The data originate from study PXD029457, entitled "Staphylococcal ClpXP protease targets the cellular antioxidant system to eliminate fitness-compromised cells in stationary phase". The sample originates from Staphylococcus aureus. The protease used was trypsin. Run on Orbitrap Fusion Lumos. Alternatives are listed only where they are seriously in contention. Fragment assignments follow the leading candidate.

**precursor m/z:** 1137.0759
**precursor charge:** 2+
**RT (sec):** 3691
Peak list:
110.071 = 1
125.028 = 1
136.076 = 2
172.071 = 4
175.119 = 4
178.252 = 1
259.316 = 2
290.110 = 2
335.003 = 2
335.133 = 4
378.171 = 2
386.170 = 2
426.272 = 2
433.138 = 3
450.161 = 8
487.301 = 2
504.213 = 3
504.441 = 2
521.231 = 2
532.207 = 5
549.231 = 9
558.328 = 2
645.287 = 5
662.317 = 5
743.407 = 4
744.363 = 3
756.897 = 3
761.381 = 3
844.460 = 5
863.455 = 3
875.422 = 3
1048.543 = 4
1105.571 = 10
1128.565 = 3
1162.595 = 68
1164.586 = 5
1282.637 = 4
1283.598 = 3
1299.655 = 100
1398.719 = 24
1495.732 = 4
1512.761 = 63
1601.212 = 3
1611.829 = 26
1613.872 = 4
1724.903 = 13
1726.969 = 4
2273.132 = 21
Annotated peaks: 1299.655: y13, 1162.595: y12, 1512.761: y15, 1611.829: y16, 1398.719: y14, 2273.132: precursor, 1724.903: y17, 1105.571: y11, 549.231: b5, 450.161: b4, 662.317: b6, 645.287: b6-NH3, 532.207: b5-NH3, 844.460: y8, 743.407: y7, 1495.732: y15-NH3, 335.133: b3, 172.071: b2, 1048.543: y10, 175.119: y1, 1128.565: precursor-NH3++, 433.138: b4-NH3, 761.381: b7, 744.363: b7-NH3, 756.897: y15++, 875.422: b8, 558.328: y5, 487.301: y4, 136.076: imm Y, 426.272: int(VLVN), 521.231: a5, 110.071: imm H
Proposed peptide: GNYDVLVNVHGGGFTGQAQAIR
Confidence in the match: 0.99
Calculated monoisotopic mass: 2272.1349 Da
Mass error: +1.0 ppm
Matched intensity: 91%
Protein match: Small ribosomal subunit protein uS9 (rpsI, P66645)
Taxon: Staphylococcus aureus
Order not shown by the fragments: G1-N2, G13-F14, G16-Q17, Q19-I21